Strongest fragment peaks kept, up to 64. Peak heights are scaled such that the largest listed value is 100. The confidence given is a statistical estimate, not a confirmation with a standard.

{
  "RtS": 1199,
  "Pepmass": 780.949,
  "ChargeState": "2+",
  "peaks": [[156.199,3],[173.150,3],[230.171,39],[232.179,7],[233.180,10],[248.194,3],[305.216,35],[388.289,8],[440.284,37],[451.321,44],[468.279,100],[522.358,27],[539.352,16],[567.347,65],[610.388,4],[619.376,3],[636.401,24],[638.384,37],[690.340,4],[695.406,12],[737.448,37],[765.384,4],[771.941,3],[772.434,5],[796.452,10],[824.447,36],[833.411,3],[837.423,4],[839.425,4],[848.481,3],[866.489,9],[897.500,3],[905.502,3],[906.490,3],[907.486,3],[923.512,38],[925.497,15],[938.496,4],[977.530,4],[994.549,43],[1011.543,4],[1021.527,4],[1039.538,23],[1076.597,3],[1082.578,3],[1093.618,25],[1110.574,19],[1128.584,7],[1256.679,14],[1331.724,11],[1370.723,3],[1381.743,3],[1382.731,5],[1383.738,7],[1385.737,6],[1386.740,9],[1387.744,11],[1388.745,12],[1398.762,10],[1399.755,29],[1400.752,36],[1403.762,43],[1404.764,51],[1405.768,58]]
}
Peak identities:
mz,ion
468.279,b1
567.347,b2
451.321,y1
994.549,y7
923.512,y6
440.284,a1
638.384,b3
737.448,y4
824.447,b5
305.216,whole tag
522.358,y2
1093.618,y8
636.401,y3
1039.538,b7
1110.574,b8
539.352,a2
925.497,b6
695.406,b4
796.452,a5
866.489,y5
772.434,precursor-NH3(2+)
977.530,y7-NH3
1021.527,b7-H2O
610.388,a3
1011.543,a7
771.941,precursor-H2O(2+)
897.500,a6
619.376,y3-NH3
907.486,b6-H2O
1082.578,a8
906.490,y6-NH3
1076.597,y8-NH3
905.502,y6-H2O
848.481,y5-H2O
Likeliest peptide: (+304.21)-YVAGETNAK(+304.21) (secure)
Chemical formula: C57[13C]14H115N13[15N]4O21 | Matched intensity: 63% | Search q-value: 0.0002 | Source protein: Protein FAM114A2 (FAM114A2, Q9NRY5) | Position in protein: 132-140 | Taxon: Homo sapiens | Precursor neutral mass: 1559.883 Da | Order taken from the database: none

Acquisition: Origin (species): Homo sapiens. Recorded for this sample: material: cells. The proteins had been digested by trypsin. Dissociation method: HCD.